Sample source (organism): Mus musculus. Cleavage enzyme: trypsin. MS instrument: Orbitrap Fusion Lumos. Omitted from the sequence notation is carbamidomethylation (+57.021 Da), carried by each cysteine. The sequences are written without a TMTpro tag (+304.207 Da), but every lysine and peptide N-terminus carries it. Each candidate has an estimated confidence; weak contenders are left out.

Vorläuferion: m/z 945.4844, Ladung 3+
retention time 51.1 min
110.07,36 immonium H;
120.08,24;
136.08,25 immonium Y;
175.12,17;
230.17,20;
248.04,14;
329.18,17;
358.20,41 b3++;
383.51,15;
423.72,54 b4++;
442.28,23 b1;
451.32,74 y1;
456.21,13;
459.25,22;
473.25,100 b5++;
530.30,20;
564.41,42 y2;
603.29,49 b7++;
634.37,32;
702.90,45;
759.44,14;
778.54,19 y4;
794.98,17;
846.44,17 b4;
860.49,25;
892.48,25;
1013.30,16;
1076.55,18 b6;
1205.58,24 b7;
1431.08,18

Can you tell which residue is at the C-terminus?
Lysine, K.

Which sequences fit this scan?
HLCMVMEYVEGGDCATLLK
Assignment confidence: 99%